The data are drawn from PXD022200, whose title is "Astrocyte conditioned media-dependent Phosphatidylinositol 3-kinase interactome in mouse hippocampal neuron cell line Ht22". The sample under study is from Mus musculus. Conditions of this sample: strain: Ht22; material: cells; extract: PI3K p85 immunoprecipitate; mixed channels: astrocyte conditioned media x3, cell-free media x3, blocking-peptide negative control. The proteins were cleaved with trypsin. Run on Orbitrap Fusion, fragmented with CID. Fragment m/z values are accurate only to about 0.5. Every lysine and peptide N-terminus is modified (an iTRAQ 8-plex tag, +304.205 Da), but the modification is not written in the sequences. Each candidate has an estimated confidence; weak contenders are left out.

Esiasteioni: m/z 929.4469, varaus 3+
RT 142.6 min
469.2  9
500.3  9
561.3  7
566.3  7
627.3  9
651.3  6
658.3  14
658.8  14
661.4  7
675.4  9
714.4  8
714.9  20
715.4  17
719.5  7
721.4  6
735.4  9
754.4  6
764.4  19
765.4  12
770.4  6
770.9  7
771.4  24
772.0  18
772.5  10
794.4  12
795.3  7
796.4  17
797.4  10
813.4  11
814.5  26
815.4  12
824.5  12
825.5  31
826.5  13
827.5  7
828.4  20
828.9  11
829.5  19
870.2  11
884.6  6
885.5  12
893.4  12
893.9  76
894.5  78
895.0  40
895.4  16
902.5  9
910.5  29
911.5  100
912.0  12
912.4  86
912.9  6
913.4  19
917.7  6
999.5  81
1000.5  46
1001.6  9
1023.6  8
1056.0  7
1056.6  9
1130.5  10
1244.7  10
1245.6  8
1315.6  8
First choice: EQ[Deamidated]QNAFYEILNMPNLNEEQR selected as M+1
P(correct): 40%
Close rivals: EQQ[Deamidated]NAFYEILNMPNLNEEQR selected as M+1, probability 35%; EQQN[Deamidated]AFYEILN[Deamidated]MPNLNEEQR, probability 5%
Observed mass: 2785.319 Da (M+1 peak)
Explained peaks, assuming the first: {"y8": 999.5, "b12++": 893.9, "y8 isotope": 1000.5, "b10++ or y6-NH3": 771.4, "b11++": 828.4, "y5-NH3 or b8++": 658.3, "y9": 1130.5, "y10": 1244.7, "y7": 902.5, "y5": 675.4, "y8++": 500.3, "b8": 1315.6, "b6": 1023.6, "y10 isotope": 1245.6, "b15++": 1056.0, "y4": 561.3, "y7-H2O": 884.6, "y6-H2O": 770.4}